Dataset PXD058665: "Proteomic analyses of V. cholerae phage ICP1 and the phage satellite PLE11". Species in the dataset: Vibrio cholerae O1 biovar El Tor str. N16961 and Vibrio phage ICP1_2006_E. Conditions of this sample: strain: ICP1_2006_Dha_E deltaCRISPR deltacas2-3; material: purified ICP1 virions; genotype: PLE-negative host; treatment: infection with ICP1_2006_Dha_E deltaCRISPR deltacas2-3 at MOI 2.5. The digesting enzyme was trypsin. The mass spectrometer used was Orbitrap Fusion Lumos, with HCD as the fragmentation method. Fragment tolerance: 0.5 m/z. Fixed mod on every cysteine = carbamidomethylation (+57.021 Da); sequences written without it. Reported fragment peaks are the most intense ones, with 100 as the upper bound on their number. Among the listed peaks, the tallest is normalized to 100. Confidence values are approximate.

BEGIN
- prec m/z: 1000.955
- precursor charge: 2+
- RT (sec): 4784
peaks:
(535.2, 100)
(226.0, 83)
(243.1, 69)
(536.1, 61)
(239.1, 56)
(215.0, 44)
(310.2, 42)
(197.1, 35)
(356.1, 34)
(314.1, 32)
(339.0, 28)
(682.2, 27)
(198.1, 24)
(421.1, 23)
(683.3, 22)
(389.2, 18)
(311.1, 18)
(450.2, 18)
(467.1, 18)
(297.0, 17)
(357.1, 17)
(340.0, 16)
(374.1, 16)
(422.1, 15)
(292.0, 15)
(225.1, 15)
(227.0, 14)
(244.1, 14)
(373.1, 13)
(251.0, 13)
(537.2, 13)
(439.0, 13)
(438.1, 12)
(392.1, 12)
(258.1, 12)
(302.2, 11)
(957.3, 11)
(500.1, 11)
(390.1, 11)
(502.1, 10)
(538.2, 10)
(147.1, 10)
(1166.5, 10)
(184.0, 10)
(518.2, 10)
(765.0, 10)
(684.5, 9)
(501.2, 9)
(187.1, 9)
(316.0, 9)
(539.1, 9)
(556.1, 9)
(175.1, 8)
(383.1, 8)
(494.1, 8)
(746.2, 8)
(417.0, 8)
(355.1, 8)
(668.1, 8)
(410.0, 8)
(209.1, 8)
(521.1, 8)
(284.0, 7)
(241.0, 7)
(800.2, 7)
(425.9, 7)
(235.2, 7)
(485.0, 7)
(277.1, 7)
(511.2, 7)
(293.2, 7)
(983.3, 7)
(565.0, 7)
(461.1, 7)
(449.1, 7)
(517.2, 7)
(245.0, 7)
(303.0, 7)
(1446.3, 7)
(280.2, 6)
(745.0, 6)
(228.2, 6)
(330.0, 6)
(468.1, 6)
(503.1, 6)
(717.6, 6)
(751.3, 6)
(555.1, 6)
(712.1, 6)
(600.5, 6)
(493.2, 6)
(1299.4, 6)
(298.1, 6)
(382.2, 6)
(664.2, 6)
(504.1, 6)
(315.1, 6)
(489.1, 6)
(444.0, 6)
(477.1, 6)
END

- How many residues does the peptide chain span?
  Number of residues: 17.

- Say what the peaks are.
  147.1 (y1), 215.0 (a2), 225.1 (b2-H2O), 243.1 (b2), 292.0 (y2-H2O), 310.2 (y2), 339.0 (b3-H2O), 357.1 (b3), 421.1 (y3-NH3), 438.1 (y3), 467.1 (b4-H2O), 485.0 (b4), 517.2 (y4-H2O), 518.2 (y4-NH3), 535.2 (y4), 556.1 (b5), 682.2 (y5), 983.3 (y8)

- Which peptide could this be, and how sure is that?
  EINQAFEDAGEDFPQYK
Match confidence: 0.99

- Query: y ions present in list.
  y1, y2, y3, y4, y5 and y8.

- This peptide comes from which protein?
  Uncharacterized protein ORF62 (ORF62, F1D184, Vibrio phage), residues 31 to 47.

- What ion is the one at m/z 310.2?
  Assignment for m/z 310.2: y2, i.e. the last 2 residues (YK), charge 1+.